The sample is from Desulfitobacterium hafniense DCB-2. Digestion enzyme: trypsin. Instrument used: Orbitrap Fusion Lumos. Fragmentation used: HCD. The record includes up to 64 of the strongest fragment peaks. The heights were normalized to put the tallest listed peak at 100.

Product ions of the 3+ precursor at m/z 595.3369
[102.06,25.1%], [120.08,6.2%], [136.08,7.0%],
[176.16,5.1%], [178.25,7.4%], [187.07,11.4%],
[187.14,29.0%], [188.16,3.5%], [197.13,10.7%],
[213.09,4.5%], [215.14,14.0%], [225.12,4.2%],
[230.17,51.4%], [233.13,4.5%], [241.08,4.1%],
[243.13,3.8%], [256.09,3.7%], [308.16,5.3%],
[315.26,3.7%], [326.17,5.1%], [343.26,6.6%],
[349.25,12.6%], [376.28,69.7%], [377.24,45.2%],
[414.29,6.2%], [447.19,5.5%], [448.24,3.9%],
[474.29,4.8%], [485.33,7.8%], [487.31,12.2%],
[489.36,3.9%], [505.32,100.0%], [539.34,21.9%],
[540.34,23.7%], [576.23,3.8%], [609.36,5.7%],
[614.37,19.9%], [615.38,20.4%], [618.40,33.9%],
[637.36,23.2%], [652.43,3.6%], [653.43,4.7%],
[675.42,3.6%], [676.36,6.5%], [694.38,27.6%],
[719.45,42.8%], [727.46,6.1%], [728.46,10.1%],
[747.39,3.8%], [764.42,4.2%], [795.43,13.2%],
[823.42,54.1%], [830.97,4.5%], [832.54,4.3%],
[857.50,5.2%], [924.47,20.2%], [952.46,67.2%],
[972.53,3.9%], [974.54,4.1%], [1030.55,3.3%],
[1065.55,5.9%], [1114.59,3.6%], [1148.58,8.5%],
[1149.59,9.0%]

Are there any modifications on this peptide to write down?
Yes, a TMT 6/10/11-plex tag on the N-terminus and a TMT 6/10/11-plex tag on K11.

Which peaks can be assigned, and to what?
y_1 +K[+229.1629] = 376.28 | y_2 +E = 505.32 | y_3 +I = 618.40 | y_4 +T = 719.45 | y_5 +I = 832.54 | b_1 +[+229.1629]-F = 377.24 | b_2 +P = 474.29 | b_3 +Y = 637.36 | b_4 +G = 694.38 | b_5 +E = 823.42 | b_6 +E = 952.46 | b_7 +I = 1065.55 | y_2-18 = 487.31 | b_8-18 = 1148.58 | a_1 = 349.25 | a_3 = 609.36 | a_5 = 795.43 | a_6 = 924.47 | int GE = 187.07 | int IT-28 = 187.14 | int IT-18 = 197.13 | int IT = 215.14 | int EI-18 = 225.12 | int EI = 243.13 | int PYGE = 447.19 | int PYGEE = 576.23 | immonium E = 102.06 | immonium F = 120.08 | immonium Y = 136.08 | whole tag = 230.17 | b_8-18 isotope = 1149.59

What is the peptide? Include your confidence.
[+229.1629]-FPYGEEITIEK[+229.1629] (prob. 99%)

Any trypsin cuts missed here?
No missed cleavages.

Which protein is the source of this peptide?
ExsB family protein (Dhaf_1385, B8G2C3), residues 178 to 188.

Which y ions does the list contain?
y1, y2, y3, y4 and y5.